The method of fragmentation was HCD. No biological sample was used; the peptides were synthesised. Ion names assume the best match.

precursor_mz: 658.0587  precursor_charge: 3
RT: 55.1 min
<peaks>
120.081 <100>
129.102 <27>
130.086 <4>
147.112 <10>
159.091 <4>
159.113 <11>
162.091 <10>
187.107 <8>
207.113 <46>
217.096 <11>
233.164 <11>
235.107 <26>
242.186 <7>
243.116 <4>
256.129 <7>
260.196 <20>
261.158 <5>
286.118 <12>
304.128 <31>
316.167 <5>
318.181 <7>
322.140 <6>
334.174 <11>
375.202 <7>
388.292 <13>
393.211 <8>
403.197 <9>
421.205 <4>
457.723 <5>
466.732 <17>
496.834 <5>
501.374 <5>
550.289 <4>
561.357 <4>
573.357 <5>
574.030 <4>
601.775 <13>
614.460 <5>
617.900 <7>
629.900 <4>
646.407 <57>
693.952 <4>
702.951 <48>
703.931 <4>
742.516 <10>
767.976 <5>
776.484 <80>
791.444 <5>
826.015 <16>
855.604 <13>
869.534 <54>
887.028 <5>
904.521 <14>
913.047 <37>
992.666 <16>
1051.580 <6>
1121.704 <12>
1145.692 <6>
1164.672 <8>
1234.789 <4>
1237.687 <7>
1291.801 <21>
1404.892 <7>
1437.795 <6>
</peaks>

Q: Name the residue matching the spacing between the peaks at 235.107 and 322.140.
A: A difference of 87.033 is observed; it matches serine (S), residue mass 87.032.

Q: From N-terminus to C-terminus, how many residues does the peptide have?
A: It contains 17 residues.

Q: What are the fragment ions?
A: y1 (147.11), y2 (260.20), y3 (388.29), y4 (501.37), y5 (614.46), y6 (742.52), y7 (855.60), y8 (992.67), y8^2 (496.83), y9 (1121.70), y9^2 (561.36), y10 (1234.79), y10^2 (617.90), y11 (1291.80), y11^2 (646.41), y12 (1404.89), y12^2 (702.95), y13^2 (776.48), y14^2 (826.02), y15^2 (869.53), y16^2 (913.05), b2 (235.11), b3 (322.14), b4 (421.21), y1-H2O (129.10), y1-NH3 (130.09), y2-H2O (242.19), y12-H2O^2 (693.95), y13-NH3^2 (767.98), b2-H2O (217.10), b3-H2O (304.13), b4-H2O (403.20), b10-H2O^2 (550.29), b16-H2O^2 (904.52), a2 (207.11), a4 (393.21), int. SV-CO (159.11), int. SV (187.11), int. FL-CO (233.16), int. FL (261.16), int. SVF-H2O (316.17), int. FLG (318.18), int. SVF (334.17), F immonium (120.08)

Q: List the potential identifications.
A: FSSVFLGLEHLQLLKIK
Assignment confidence: 99%